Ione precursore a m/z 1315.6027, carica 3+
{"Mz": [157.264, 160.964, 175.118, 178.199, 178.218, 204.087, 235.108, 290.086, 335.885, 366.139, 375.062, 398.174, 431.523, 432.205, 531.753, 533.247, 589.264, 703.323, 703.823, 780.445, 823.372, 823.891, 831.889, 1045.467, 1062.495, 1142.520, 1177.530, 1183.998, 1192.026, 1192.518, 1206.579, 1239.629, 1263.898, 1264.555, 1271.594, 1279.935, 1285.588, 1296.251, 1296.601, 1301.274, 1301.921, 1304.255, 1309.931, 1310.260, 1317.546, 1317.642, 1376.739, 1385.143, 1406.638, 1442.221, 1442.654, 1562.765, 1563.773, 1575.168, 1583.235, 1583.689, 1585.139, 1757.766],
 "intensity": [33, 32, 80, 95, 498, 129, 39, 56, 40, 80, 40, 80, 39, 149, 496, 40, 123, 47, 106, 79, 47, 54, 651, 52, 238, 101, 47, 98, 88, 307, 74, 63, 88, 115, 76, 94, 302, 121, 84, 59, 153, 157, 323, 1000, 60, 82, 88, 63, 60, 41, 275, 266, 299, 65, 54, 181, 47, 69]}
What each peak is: 175.118: y1, 235.108: b2, 398.174: b3, 432.205: y3, 531.753: y8++, 589.264: y9++, 703.323: y11++, 780.445: b6, 823.372: y13-NH3++, 831.889: y13++, 1045.467: y8-NH3, 1062.495: y8, 1177.530: y9, 1192.026: y19++, 1309.931: precursor-NH3+++, 1310.260: precursor-NH3+++ isotope, 1562.765: b13, 1563.773: b13 isotope
Best match: YAYLLRPSQFHGEPC(+57.02)NFSDKEVEDC(+57.02)VTNRPC(+57.02)R
How sure: probable
Modifications: carbamidomethylation on C15, carbamidomethylation on C25 and carbamidomethylation on C31
Precursor error: +0.9 ppm
Explained intensity: 49%
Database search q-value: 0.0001
Protein: Complement component C8 beta chain (C8B, A0A1D5RJJ1)
Protein positions: 86-117
Precursor neutral mass: 3943.786 Da
Stretches of unproven order: Y1-A2, L4-R6, P7-E13, P14-D19, K20-E21, V22-E23, C25-R29, P30-C31

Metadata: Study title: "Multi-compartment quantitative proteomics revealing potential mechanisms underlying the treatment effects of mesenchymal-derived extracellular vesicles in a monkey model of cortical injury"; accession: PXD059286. The analysed material came from Macaca mulatta. Experimental condition: material: depleted plasma; health: cortical injury of primary motor cortex; time: 14 days after injury (before second infusion). Digestion enzyme: trypsin. Peptides were fragmented with HCD and the spectra were recorded on Orbitrap Fusion Lumos.